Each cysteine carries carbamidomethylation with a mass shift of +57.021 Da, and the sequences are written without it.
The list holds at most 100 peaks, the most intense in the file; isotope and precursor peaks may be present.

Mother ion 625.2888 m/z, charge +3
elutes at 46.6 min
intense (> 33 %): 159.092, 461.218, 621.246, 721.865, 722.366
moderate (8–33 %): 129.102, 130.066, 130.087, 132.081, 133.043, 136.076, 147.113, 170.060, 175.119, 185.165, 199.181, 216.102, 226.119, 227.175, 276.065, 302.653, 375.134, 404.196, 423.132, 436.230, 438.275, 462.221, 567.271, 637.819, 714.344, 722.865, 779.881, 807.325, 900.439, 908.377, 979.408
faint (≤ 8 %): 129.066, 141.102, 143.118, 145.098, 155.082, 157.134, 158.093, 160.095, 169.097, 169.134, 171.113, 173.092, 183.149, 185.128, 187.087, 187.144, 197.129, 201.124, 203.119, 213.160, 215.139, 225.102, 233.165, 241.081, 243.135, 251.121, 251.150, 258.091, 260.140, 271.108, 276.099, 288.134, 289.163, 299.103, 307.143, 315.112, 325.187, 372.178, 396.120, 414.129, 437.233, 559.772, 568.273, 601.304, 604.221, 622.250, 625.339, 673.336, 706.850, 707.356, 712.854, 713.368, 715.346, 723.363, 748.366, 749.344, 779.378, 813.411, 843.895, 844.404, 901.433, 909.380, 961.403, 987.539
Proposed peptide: LLVCDFFATWCGPCK (confidence 0.99)
Modified residues: only the fixed ones
Molecular formula: C85H124N20O22S3
Mass error: +4.5 ppm
Intensity explained: 35%
Backbone bonds with an ion: 11 of 14
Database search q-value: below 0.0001
Protein match: Structural maintenance of chromosomes protein (A0A068Y8F2)
Location: 1264-1278
Observed mass: 1872.845 Da
Labelled peaks: 129.102 = y1-18 | 130.087 = y1-17 | 133.043 = imm. C(cam) | 147.113 = y1 | 159.092 = imm. W | 160.095 = imm. W+i | 199.181 = a2 | 227.175 = b2 | 307.143 = y2 | 315.112 = CGP internal | 375.134 = VCD internal | 404.196 = y3 | 423.132 = CDF internal | 461.218 = y4 | 462.221 = y4+i | 601.304 = b5 | 604.221 = y5-17 | 621.246 = y5 | 622.250 = y5+i | 748.366 = b6 | 807.325 = y6 | 908.377 = y7 | 909.380 = y7+i | 961.403 = y8-18 | 979.408 = y8

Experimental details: The sample comes from Echinococcus multilocularis. The protease used was trypsin. Fragmentation type: HCD.